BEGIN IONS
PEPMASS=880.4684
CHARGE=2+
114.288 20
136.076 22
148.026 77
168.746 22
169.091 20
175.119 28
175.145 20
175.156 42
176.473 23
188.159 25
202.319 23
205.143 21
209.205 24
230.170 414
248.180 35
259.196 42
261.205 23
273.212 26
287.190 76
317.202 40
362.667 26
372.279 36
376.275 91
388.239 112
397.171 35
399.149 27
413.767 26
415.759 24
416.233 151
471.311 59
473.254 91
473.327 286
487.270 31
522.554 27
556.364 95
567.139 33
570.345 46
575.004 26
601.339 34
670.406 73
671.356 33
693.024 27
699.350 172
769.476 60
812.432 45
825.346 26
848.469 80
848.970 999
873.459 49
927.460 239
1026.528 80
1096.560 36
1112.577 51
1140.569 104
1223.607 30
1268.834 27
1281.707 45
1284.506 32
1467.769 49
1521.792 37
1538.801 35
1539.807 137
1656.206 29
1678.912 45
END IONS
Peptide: [TMT6plex]-GEGPELDVNM[Oxidation]PK[TMT6plex]
ID confidence: 0.99
Other possibilities: n/a
Molecular formula: C70[13C]8H128N16[15N]2O25S; Mass error: -0.3 ppm; Cleavages seen: 10 of 11; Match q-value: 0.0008; Organism: Mus musculus; Precursor neutral mass: 1758.922 Da; Residues whose order the peaks leave open: P4-E5
Ions assigned: {"y1": 376.275, "y2": 473.327, "b1": 287.190, "b2": 416.233, "b3": 473.254, "b5": 699.350, "b6": 812.432, "b7": 927.460, "b8": 1026.528, "b9": 1140.569, "y3-CH4SO": 556.364, "y4-CH4SO": 670.406, "y5-CH4SO": 769.476, "b10-CH4SO": 1223.607, "a1": 259.196, "a2": 388.239, "a5": 671.356, "a9": 1112.577, "parent-CH4SO^2": 848.469, "cleaved tag": 230.170}

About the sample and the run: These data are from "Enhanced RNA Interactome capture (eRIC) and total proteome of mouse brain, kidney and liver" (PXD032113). The sample is from Mus musculus. Sample details: strain: C57BL/6J; genotype: wild type. Protein digestion was performed with trypsin. For these measurements the instrument was Orbitrap Fusion Lumos.